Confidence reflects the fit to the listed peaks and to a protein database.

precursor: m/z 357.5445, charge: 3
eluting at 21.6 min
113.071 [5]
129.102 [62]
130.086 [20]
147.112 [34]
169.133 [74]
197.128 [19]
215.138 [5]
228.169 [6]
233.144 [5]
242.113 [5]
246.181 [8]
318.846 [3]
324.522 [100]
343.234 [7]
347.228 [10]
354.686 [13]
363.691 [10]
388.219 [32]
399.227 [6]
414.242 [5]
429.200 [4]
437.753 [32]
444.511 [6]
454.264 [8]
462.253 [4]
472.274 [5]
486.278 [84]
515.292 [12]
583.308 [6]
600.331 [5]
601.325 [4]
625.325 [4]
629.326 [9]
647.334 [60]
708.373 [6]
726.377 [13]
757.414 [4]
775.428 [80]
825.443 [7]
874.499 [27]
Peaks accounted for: {"y1 +K": 147.112, "y2 +V": 246.181, "y3 +T": 347.228, "y4 +D": 462.253, "y6 +GQ": 647.334, "y7 +K": 775.428, "y7 2+": 388.219, "y8 +V": 874.499, "y8 2+": 437.753, "y9 2+ +P": 486.278, "y9 3+": 324.522, "b2 +VP": 197.128, "b8": 825.443, "y1-H2O": 129.102, "y1-NH3": 130.086, "y2-H2O": 228.169, "y6-H2O": 629.326, "y7-H2O": 757.414, "a2": 169.133, "int. PVKGQD": 625.325}
Possible identities:
1) VPVKGQDTVK	secure
Modifications: none; Mass error: -1.4 ppm; Matched intensity: 84%; Precursor neutral mass: 1069.612 Da; Residues whose order the peaks leave open: G5-Q6

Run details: Taxonomy: Homo sapiens. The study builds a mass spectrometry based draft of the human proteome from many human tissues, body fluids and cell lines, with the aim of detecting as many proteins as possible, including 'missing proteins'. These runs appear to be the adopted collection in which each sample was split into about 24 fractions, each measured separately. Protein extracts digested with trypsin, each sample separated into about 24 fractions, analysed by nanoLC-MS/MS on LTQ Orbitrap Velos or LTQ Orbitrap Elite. Ions fragmented via HCD.